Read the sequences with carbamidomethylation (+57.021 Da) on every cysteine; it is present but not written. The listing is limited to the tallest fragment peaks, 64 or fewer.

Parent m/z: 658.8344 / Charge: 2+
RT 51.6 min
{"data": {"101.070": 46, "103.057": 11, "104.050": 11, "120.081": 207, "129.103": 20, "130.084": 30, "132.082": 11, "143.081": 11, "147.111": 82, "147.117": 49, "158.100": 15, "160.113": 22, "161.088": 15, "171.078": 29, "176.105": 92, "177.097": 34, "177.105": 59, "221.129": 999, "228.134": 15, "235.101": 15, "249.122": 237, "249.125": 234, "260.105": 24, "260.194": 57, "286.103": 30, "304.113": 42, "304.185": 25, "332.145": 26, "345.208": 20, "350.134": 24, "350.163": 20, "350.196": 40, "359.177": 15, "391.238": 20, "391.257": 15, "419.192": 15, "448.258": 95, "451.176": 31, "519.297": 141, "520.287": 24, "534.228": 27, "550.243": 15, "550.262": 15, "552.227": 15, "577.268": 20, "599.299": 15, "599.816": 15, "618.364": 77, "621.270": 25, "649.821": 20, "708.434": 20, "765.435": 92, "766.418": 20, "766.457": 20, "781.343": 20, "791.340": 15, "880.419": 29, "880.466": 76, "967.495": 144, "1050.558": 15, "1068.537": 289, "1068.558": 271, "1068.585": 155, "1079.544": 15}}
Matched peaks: 147.111 [y_1 +K] | 260.194 [y_2 +I] | 391.238 [y_3 +M] | 448.258 [y_4 +G] | 519.297 [y_5 +A] | 618.364 [y_6 +V] | 765.435 [y_7 +F] | 880.466 [y_8 +D] | 967.495 [y_9 +S] | 1068.537 [y_10 +T] | 249.122 [b_2 +TF] | 350.163 [b_3 +T] | 552.227 [b_5 +SD] | 129.103 [y_1-H2O] | 130.084 [y_1-NH3] | 599.299 [y_11-H2O^2+] | 419.192 [b_4-H2O] | 534.228 [b_5-H2O] | 221.129 [a_2] | 649.821 [parent-H2O^2+] | 228.134 [int. VAG] | 260.105 [int. AGM] | 286.103 [int. TSD-H2O] | 304.113 [int. TSD] | 350.134 [int. SDF] | 359.177 [int. VAGM] | 451.176 [int. FTSD] | 104.050 [imm. M] | 120.081 [imm. F]
Ranking:
  TFTSDFVAGMIK: 99%
PTMs: none
Elemental formula: C60H93N13O18S
Calculated mass: 1315.6482 Da
Mass error: +4.6 ppm
Intensity explained: 66%
Bond coverage: 10 of 11
Measured neutral mass: 1315.654 Da
Residues the ladder does not order: T1-F2

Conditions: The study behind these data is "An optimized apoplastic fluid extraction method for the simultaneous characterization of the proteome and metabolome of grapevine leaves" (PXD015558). Biological source: Vitis vinifera. Peptides were produced with trypsin as the protease. Measurements were performed with TripleTOF 6600 as the instrument.